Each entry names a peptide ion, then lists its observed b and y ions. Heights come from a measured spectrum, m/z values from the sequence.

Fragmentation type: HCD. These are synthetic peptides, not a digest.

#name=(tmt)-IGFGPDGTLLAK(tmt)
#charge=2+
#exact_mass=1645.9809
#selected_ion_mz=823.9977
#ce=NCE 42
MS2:
pico 343.254 intens. 739 b1, pico 376.276 intens. 969 y1, pico 400.276 intens. 999 b2, pico 447.313 intens. 749 y2,
pico 547.344 intens. 549 b3, pico 560.397 intens. 410 y3, pico 604.366 intens. 420 b4, pico 673.481 intens. 170 y4,
pico 701.418 intens. 40 b5, pico 774.529 intens. 120 y5, pico 816.445 intens. 699 b6, pico 831.550 intens. 699 y6,
pico 873.467 intens. 100 b7, pico 946.577 intens. 180 y7, pico 974.514 intens. 120 b8, pico 1043.630 intens. 90 y8,
pico 1087.599 intens. 70 b9, pico 1100.651 intens. 80 y9, pico 1200.683 intens. 60 b10, pico 1304.741 intens. 50 y11

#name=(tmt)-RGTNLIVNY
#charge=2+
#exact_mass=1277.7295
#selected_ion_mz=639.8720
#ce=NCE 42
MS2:
pico 182.081 intens. 140 y1, pico 296.124 intens. 100 y2, pico 329.695 intens. 759 b4²⁺, pico 386.237 intens. 829 b5²⁺,
pico 442.779 intens. 500 b6²⁺, pico 492.314 intens. 100 b7²⁺, pico 544.340 intens. 40 b3, pico 549.335 intens. 40 b8²⁺,
pico 658.383 intens. 799 b4, pico 771.467 intens. 999 b5, pico 884.552 intens. 420 b6, pico 983.620 intens. 50 b7,
pico 1097.663 intens. 20 b8

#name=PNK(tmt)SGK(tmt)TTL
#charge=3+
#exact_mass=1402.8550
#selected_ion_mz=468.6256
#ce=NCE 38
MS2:
pico 132.102 intens. 90 y1, pico 212.103 intens. 470 b2, pico 233.150 intens. 50 y2, pico 285.184 intens. 330 b3²⁺,
pico 328.700 intens. 70 b4²⁺, pico 535.840 intens. 160 b6²⁺, pico 569.361 intens. 70 b3, pico 596.887 intens. 400 y7²⁺,
pico 636.887 intens. 50 b8²⁺, pico 653.908 intens. 999 y8²⁺, pico 691.455 intens. 90 y4, pico 748.477 intens. 160 y5,
pico 835.509 intens. 250 y6

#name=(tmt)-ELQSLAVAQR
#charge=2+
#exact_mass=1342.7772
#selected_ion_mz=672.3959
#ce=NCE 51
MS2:
pico 175.119 intens. 739 y1, pico 303.178 intens. 80 y2, pico 359.213 intens. 999 b1, pico 374.215 intens. 90 y3,
pico 472.297 intens. 589 b2, pico 473.283 intens. 100 y4, pico 544.320 intens. 50 y5, pico 600.355 intens. 789 b3,
pico 687.387 intens. 769 b4, pico 744.436 intens. 30 y7, pico 800.472 intens. 170 b5, pico 871.509 intens. 80 b6,
pico 872.495 intens. 40 y8, pico 985.579 intens. 20 y9

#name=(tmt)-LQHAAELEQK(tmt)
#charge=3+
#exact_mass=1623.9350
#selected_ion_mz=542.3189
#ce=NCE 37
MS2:
pico 304.690 intens. 999 b3²⁺, pico 340.208 intens. 767 b4²⁺, pico 343.254 intens. 122 b1, pico 375.727 intens. 560 b5²⁺,
pico 376.276 intens. 512 y1, pico 440.248 intens. 695 b6²⁺, pico 471.313 intens. 719 b2, pico 496.790 intens. 146 b7²⁺,
pico 504.334 intens. 487 y2, pico 561.311 intens. 37 b8²⁺, pico 608.372 intens. 268 b3, pico 633.377 intens. 512 y3,
pico 679.409 intens. 110 b4, pico 746.461 intens. 268 y4, pico 750.446 intens. 73 b5, pico 875.504 intens. 134 y5,
pico 879.489 intens. 134 b6, pico 946.541 intens. 183 y6

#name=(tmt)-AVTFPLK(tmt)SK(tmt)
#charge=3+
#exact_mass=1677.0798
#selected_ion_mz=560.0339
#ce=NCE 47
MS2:
pico 301.207 intens. 999 b1, pico 376.276 intens. 250 y1, pico 400.276 intens. 569 b2, pico 410.786 intens. 40 y3²⁺,
pico 463.308 intens. 440 y2, pico 467.328 intens. 30 y4²⁺, pico 501.323 intens. 629 b3, pico 515.855 intens. 240 y5²⁺,
pico 589.389 intens. 70 y6²⁺, pico 608.397 intens. 20 b7²⁺, pico 639.913 intens. 40 y7²⁺, pico 648.392 intens. 320 b4,
pico 689.447 intens. 20 y8²⁺, pico 745.445 intens. 30 b5, pico 820.566 intens. 60 y3, pico 858.529 intens. 60 b6,
pico 933.650 intens. 30 y4, pico 1030.703 intens. 160 y5, pico 1177.771 intens. 30 y6, pico 1278.819 intens. 10 y7

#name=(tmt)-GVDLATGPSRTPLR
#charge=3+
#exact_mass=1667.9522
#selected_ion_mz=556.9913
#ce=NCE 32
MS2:
pico 175.119 intens. 569 y1, pico 287.192 intens. 20 b1, pico 385.256 intens. 70 y3, pico 386.260 intens. 50 b2,
pico 413.748 intens. 50 y7²⁺, pico 442.259 intens. 50 y8²⁺, pico 486.303 intens. 80 y4, pico 492.783 intens. 40 y9²⁺,
pico 501.287 intens. 679 b3, pico 528.301 intens. 30 y10²⁺, pico 584.844 intens. 999 y11²⁺, pico 592.335 intens. 90 b10²⁺,
pico 614.371 intens. 330 b4, pico 642.357 intens. 60 y12²⁺, pico 642.859 intens. 120 b11²⁺, pico 685.408 intens. 290 b5,
pico 691.385 intens. 30 b12²⁺, pico 691.891 intens. 40 y13²⁺, pico 747.927 intens. 659 b13²⁺, pico 786.456 intens. 90 b6,
pico 826.489 intens. 20 y7, pico 843.477 intens. 70 b7, pico 883.511 intens. 10 y8

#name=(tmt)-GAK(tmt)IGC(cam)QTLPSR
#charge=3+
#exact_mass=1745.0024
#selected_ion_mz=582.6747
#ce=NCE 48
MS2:
pico 175.119 intens. 999 y1, pico 262.151 intens. 60 y2, pico 287.192 intens. 230 b1, pico 358.247 intens. 320 b3²⁺,
pico 359.204 intens. 450 y3, pico 414.789 intens. 170 b4²⁺, pico 443.300 intens. 340 b5²⁺, pico 472.288 intens. 150 y4,
pico 523.315 intens. 310 b6²⁺, pico 587.344 intens. 300 b7²⁺, pico 637.868 intens. 90 b8²⁺, pico 701.394 intens. 50 y6,
pico 918.446 intens. 150 y8, pico 1031.530 intens. 50 y9

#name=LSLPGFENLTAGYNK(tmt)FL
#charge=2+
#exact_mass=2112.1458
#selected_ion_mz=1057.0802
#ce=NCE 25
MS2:
pico 201.123 intens. 10 b2, pico 615.350 intens. 20 b6, pico 636.428 intens. 20 y3, pico 744.393 intens. 20 b7,
pico 750.471 intens. 60 y4, pico 858.436 intens. 20 b8, pico 900.480 intens. 999 y14²⁺, pico 913.534 intens. 40 y5,
pico 917.999 intens. 20 b15²⁺, pico 957.022 intens. 150 y15²⁺, pico 970.556 intens. 180 y6, pico 991.533 intens. 30 b16²⁺,
pico 1041.593 intens. 130 y7, pico 1072.567 intens. 10 b10, pico 1142.641 intens. 190 y8, pico 1255.725 intens. 50 y9,
pico 1369.768 intens. 70 y10, pico 1498.810 intens. 40 y11, pico 1702.900 intens. 10 y13, pico 1799.953 intens. 20 y14

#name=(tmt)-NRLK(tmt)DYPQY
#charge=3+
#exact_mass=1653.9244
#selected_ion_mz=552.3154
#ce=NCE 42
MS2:
pico 182.081 intens. 230 y1, pico 250.661 intens. 205 b2²⁺, pico 310.140 intens. 102 y2, pico 344.213 intens. 154 b1,
pico 407.193 intens. 333 y3, pico 485.832 intens. 179 b4²⁺, pico 500.314 intens. 77 b2, pico 543.345 intens. 999 b5²⁺,
pico 570.256 intens. 77 y4, pico 613.398 intens. 205 b3, pico 624.877 intens. 77 b6²⁺, pico 673.403 intens. 102 b7²⁺

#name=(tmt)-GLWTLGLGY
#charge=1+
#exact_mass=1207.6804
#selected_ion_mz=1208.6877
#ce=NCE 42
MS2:
pico 182.081 intens. 20 y1, pico 239.103 intens. 30 y2, pico 287.192 intens. 819 b1, pico 400.276 intens. 999 b2,
pico 586.355 intens. 599 b3, pico 687.403 intens. 400 b4, pico 800.487 intens. 90 b5, pico 857.508 intens. 110 b6